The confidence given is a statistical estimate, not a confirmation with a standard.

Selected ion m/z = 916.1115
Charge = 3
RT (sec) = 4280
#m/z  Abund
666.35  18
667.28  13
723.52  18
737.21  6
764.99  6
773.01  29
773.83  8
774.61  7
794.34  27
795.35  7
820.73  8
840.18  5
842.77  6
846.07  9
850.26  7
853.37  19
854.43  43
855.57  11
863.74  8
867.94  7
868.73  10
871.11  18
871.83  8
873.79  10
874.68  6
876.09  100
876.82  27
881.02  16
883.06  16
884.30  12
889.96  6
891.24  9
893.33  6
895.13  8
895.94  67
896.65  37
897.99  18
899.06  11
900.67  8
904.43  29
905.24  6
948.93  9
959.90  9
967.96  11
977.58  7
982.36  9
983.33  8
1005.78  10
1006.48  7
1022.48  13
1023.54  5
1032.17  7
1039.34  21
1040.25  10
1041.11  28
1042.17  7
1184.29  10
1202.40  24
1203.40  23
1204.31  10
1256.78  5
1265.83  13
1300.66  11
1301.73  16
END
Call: SGPYGQIFRPDNIVYGSTGAGNNYAK, probability 0.99
Mods: none
Molecular formula: C122H180N34O39
Theoretical neutral mass: 2745.3147 Da
Explained intensity: 37%
Bond coverage: 11 of 25
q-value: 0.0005
Neutral mass: 2745.313 Da
Stretches of unproven order: S1-F8, P10-D11, N12-I13, S17-T18, G21-A25
Annotation: y6 = 666.35, b13 2+ = 723.52, y7 = 737.21, y15 2+ = 764.99, b14 2+ = 773.01, y8 = 794.34, y8 isotope = 795.35, b8 = 850.26, b15 2+ = 854.43, y17 2+ = 871.11, b16 2+ = 883.06, y18 2+ = 948.93, y10 = 982.36, b19 2+ = 1005.78, b9 = 1006.48, y19 2+ or y11-NH3 = 1022.48, y11 = 1039.34, y11 isotope = 1040.25, b20 2+ = 1041.11, y12 = 1202.40, b25 2+ = 1300.66, y24 2+ or y13 = 1301.73

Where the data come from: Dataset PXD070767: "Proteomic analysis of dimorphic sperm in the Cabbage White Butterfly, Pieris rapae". Source species: Pieris rapae rapae. Sperm from ejaculatory duct separated by panning in PBS with protease inhibitor, pelleted; tryptic peptides on 50 cm PepMap C18, 240 min gradient, Orbitrap Fusion Lumos DDA positive mode, CID MS2; label-free quantification in Proteome Discoverer 2.4. Recorded for this sample: health: wild-caught adult male. Proteins were digested with trypsin. Run on Orbitrap Fusion Lumos, fragmented with CID. Expect fragment mass errors of up to 0.5 m/z.